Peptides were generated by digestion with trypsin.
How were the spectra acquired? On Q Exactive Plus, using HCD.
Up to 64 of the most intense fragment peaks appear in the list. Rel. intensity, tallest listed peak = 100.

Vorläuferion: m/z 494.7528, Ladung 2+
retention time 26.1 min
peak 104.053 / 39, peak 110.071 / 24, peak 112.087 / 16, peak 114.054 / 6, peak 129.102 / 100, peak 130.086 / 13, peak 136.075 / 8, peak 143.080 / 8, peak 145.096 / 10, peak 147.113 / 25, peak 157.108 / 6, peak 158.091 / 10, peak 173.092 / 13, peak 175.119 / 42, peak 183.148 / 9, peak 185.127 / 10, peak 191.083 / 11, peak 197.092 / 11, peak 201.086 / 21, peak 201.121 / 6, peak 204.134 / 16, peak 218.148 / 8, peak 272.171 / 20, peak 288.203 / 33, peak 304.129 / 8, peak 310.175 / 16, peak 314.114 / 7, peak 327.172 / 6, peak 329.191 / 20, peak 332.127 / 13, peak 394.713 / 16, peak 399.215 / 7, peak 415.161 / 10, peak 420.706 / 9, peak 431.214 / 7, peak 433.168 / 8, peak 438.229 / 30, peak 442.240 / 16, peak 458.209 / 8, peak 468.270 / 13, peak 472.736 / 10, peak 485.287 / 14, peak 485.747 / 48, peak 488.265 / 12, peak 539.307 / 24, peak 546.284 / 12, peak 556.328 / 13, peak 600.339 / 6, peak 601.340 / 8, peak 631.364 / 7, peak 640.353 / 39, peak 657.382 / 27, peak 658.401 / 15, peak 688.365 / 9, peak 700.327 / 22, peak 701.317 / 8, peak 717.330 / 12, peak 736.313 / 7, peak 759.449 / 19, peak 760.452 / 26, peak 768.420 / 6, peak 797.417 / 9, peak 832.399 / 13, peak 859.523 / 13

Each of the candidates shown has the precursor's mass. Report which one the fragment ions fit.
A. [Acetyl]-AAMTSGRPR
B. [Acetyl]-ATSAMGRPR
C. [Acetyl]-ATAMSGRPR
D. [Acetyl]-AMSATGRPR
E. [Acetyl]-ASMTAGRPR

Best fit: E

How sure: almost certain, 99%
Peak labels:
* 175.119 = y1
* 272.171 = y2
* 485.287 = y4
* 556.328 = y5
* 657.382 = y6
* 329.191 = y6^2
* 394.713 = y7^2
* 438.229 = y8^2
* 114.054 = b1
* 201.086 = b2
* 332.127 = b3
* 433.168 = b4
* 717.330 = b7
* 157.108 = y1-18
* 158.091 = y1-17
* 468.270 = y4-17
* 539.307 = y5-17
* 640.353 = y6-17
* 314.114 = b3-18
* 415.161 = b4-18
* 173.092 = a2
* 304.129 = a3
* 485.747 = p-18^2
* 104.053 = imm. M
* 112.087 = imm. R-17